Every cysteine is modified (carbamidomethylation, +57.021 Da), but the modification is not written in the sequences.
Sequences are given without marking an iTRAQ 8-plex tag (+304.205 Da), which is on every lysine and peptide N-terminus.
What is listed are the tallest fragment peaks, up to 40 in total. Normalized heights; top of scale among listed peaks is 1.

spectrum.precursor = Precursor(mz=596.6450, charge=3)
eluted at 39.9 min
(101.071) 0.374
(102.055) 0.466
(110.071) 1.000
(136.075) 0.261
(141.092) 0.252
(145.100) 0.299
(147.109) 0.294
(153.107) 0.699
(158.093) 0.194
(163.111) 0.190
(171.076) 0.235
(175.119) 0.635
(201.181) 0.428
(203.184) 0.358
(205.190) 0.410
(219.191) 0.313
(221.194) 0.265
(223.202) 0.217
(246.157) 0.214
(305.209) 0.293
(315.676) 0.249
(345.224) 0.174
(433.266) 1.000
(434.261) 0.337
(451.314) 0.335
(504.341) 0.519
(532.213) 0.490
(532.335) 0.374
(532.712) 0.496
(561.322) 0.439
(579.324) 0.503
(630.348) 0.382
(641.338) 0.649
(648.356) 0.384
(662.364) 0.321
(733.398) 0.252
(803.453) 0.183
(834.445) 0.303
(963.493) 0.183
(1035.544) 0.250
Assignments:
- y(1) +R, 175.119
- y(2) +A, 246.157
- y(3) +V, 345.224
- y(5) +SF, 579.324
- b(1) +Q, 433.266
- b(2) +Q, 561.322
- b(3) +S, 648.356
- y(1)-NH3, 158.093
- y(6)-CH4SO, 662.364
- y(7)-CH4SO, 733.398
- y(8)-CH4SO, 834.445
- y(9)-CH4SO, 963.493
- b(3)-H2O, 630.348
- Q immonium, 101.071
- E immonium, 102.055
Putative peptide: QQSLETAM(ox)SFVAR
Confidence: 0.99
Mods: oxidation on M8 | Precursor mass error: -3.3 ppm | Matched intensity: 38% | Backbone bonds with an ion: 7 of 12

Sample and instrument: In terms of species, the sample is from Capra hircus. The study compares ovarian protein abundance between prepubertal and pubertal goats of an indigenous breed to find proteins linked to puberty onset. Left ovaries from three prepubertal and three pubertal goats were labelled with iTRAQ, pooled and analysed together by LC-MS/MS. Sample details: strain: Anhui white goat; material: ovary; itraq mix: prepubertal and pubertal ovaries. The protein sample was treated with trypsin for digestion. Instrument | Q Exactive HF.